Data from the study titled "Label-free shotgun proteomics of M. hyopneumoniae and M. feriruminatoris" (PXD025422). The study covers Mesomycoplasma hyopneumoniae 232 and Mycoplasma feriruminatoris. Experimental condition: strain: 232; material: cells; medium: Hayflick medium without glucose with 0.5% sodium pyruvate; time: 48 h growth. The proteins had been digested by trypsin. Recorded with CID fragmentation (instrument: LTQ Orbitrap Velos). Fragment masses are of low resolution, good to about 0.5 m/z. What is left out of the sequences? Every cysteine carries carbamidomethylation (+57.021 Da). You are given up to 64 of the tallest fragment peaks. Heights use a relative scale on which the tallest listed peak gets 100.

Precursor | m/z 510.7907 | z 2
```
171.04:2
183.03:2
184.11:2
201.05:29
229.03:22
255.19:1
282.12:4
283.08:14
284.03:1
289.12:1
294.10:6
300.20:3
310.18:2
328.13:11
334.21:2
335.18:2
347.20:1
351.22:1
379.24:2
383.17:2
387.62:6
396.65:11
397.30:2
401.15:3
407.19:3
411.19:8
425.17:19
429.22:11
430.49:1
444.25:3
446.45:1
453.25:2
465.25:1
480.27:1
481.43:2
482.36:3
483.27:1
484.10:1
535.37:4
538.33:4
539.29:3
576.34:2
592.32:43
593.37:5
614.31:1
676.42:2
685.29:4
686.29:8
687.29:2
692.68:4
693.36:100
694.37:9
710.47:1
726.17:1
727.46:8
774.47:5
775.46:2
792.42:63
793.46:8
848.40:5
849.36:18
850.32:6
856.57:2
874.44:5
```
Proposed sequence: N(+0.98)LVTGQIFK (almost certain, 99%)
Formula: C47H77N11O14
Precursor mass error: +1.7 ppm
Bond coverage: 8 of 8
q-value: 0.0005
Organism: Mesomycoplasma hyopneumoniae
Observed mass: 1019.567 Da
Order taken from the database: none
Matched peaks:
```
171.04:2 = none
183.03:2 = none
184.11:2 = none
201.05:29 = a(2)
229.03:22 = b(2)
255.19:1 = none
282.12:4 = none
283.08:14 = none
284.03:1 = none
289.12:1 = none
294.10:6 = y(2)
300.20:3 = a(3)
310.18:2 = b(3)-H2O
328.13:11 = b(3)
334.21:2 = none
335.18:2 = none
347.20:1 = none
351.22:1 = none
379.24:2 = none
383.17:2 = none
387.62:6 = none
396.65:11 = y(7)^2
397.30:2 = none
401.15:3 = none
407.19:3 = y(3)
411.19:8 = b(4)-H2O
425.17:19 = none
429.22:11 = b(4)
430.49:1 = none
444.25:3 = none
446.45:1 = none
453.25:2 = y(8)^2
465.25:1 = none
480.27:1 = none
481.43:2 = none
482.36:3 = none
483.27:1 = none
484.10:1 = none
535.37:4 = y(4)
538.33:4 = none
539.29:3 = none
576.34:2 = none
592.32:43 = y(5)
593.37:5 = y(5) 13C
614.31:1 = none
676.42:2 = none
685.29:4 = none
686.29:8 = none
687.29:2 = none
692.68:4 = none
693.36:100 = y(6)
694.37:9 = y(6) 13C
710.47:1 = none
726.17:1 = none
727.46:8 = b(7)
774.47:5 = y(7)-H2O
775.46:2 = none
792.42:63 = y(7)
793.46:8 = y(7) 13C
848.40:5 = none
849.36:18 = none
850.32:6 = none
856.57:2 = none
874.44:5 = b(8)
```